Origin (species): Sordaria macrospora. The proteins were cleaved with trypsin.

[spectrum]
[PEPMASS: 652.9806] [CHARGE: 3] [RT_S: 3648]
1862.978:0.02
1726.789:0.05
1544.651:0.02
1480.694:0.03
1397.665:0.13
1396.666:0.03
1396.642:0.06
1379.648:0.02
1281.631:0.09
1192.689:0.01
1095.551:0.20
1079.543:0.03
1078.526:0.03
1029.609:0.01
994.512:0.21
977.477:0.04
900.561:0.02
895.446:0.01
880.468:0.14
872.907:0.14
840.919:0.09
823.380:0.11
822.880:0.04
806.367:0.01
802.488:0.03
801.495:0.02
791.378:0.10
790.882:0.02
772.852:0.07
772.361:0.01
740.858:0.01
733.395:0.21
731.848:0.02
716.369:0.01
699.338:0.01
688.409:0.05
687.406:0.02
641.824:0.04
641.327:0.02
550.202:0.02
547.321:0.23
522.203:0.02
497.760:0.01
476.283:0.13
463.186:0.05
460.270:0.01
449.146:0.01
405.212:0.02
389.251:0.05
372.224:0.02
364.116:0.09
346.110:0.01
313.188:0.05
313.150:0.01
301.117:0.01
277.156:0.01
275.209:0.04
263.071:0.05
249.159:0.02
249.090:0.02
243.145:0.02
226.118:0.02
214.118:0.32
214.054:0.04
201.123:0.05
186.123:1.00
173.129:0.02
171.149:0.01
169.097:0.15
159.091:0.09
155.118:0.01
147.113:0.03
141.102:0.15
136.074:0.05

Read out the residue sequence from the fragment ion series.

For precursor m/z 652.9806 and charge 3+: neutral mass 1955.920 Da.

y ions read from the C-terminal end; the starting point is water plus a proton (19.018):
y1 147.113: +128.095 = K
y2 275.209: +128.096 = K
y3 389.251: +114.042 = N
y4 476.283: +87.032 = S
y5 547.321: +71.038 = A
y6 733.395: +186.074 = W
y7 880.468: +147.073 = F
y8 994.512: +114.044 = N
y9 1095.551: +101.039 = T
y10 1281.631: +186.080 = W
y11 1396.666: +115.035 = D
Taking the last y ion from MH+ leaves 560.26 = an unresolved gap

Reading from the N-terminal end, the b series starts at a proton (1.007):
b2 214.118: +213.111 = maybe G + R, or N + V; order not shown
b3 313.188: +99.070 = V

Given the precursor mass, the b ion at 313.188 and the y ion at 1396.666 break bonds that are 248.08 apart: maybe M(+15.99) + T; order not shown

Together the steps give <gap 213.111>V<gap 248.08>DWTNFWASNKK, with each open stretch written as its mass.

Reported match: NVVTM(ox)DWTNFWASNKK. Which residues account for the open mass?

NV accounts for the 213.111 gap (calc. 213.111).
TM(ox) accounts for the 248.08 gap (calc. 248.083).
The whole peptide comes to 1955.920 Da, against 1955.920 measured.

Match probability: 99%
Peak identities:
- 147.11: y1
- 159.09: W immonium
- 173.13: VT-CO internal
- 186.12: a2
- 201.12: VT internal
- 214.12: b2
- 243.15: NK internal
- 249.09: TM(ox) internal
- 263.07: M(ox)D internal
- 275.21: y2
- 313.19: b3
- 364.12: TM(ox)D internal
- 372.22: y3-NH3
- 389.25: y3
- 449.15: M(ox)DW internal
- 463.19: VTM(ox)D internal
- 476.28: y4
- 497.76: y8++
- 547.32: y5
- 641.33: y10++
- 716.37: y6-NH3
- 733.40: y6
- 772.36: y12++
- 790.88: y13-CH4SO++
- 822.88: y13++
- 880.47: y7
- 977.48: y8-NH3
- 994.51: y8
- 1078.53: y9-NH3
- 1095.55: y9
- 1281.63: y10
- 1379.65: y11-NH3
- 1396.67: y11
- 1726.79: y14-NH3